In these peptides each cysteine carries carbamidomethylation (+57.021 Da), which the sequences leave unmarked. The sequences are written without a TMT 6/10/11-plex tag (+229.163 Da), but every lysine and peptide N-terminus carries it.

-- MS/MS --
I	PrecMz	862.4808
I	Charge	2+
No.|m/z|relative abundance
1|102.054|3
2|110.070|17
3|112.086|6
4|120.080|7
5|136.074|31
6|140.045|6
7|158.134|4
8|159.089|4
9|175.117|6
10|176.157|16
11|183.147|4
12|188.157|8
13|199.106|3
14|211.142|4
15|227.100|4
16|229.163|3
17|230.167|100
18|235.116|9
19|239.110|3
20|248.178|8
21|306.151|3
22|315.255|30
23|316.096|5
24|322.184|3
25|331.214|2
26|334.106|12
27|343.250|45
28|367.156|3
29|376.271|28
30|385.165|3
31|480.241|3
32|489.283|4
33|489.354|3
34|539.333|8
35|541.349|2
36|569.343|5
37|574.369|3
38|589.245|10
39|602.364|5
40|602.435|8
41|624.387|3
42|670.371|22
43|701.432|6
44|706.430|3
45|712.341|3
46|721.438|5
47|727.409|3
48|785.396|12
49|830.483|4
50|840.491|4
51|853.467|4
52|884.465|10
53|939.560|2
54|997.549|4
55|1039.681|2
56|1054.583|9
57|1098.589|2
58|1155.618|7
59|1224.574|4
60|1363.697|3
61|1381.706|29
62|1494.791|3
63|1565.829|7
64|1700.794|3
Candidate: LPEGTIVDMYK
Chance of being right: 99%
Elemental formula: C73[13C]8H132N14[15N]2O22S
Calculated mass: 1722.9632 Da
Mass error: -9.4 ppm
Matched intensity: 64%
Cleavages seen: 9 of 10
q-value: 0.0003
Protein match: 2-oxoisovalerate dehydrogenase subunit alpha (NEMVEDRAFT_v1g183894, A7RZV6)
Location: 95-105
Matched peaks:
immonium E 102.054
immonium Y 136.074
int(PE-CO) 199.106
int(PE) 227.100
whole tag 230.167
a1 315.255
b1 343.250
y1 376.271
int(PEGT) 385.165
y2 539.333
a3 541.349
b3 569.343
y3 670.371
b5 727.409
y4 785.396
b6 840.491
precursor-H2O²⁺ 853.467
y5 884.465
b7 939.560
y6 997.549
b8 1054.583
y7 1098.589
y8 1155.618
y10-H2O 1363.697
y10 1381.706

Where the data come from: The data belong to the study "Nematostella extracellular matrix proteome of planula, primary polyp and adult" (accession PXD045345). Sample from Nematostella vectensis. Recorded for this sample: material: decellularized mesoglea (extracellular matrix). Enzymatic digestion was performed using trypsin. Spectra from Q Exactive.